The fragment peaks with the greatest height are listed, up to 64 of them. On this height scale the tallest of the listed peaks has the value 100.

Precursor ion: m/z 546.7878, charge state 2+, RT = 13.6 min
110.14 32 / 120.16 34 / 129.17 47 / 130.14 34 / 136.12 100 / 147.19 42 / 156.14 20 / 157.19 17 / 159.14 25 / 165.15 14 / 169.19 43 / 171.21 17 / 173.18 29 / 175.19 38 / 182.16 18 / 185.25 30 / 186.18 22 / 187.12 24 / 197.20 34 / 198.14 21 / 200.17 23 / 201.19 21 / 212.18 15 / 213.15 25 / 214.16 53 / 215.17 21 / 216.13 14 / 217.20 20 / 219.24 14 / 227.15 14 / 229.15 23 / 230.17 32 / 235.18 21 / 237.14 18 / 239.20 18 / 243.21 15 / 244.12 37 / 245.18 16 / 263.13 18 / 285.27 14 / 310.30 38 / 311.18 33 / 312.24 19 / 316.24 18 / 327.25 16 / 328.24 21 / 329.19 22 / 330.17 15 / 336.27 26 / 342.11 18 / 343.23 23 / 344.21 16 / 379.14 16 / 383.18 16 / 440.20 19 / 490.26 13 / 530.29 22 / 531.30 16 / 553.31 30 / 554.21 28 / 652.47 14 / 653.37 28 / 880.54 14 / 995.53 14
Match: VNNIVNEYK - 99%
Mods: none; Molecular formula: C48H77N13O16; Calculated monoisotopic mass: 1091.5611 Da; Explained intensity: 24%; Cleavages seen: 6 of 8; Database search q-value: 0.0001; From protein: P21-activated protein kinase-interacting protein 1-like (LOC411845, A0A7M7MP86); Location: 21-29; Neutral mass: 1091.561 Da
Fragment assignments:
y1: 147.19
y2: 310.30
y4: 553.31
y5: 652.47
b2: 214.16
b3: 328.24
y1-H2O: 129.17
b2-NH3: 197.20
imm(Y): 136.12

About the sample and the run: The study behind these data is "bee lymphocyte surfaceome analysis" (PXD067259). The sample originates from Apis mellifera. Conditions of this sample: material: hemocytes; extract: cell-surface tryptic shaving peptides. Enzymatic digestion was performed using trypsin. MS/MS on Orbitrap Exploris 240, fragmentation by HCD. Fragment m/z values are accurate only to about 0.5.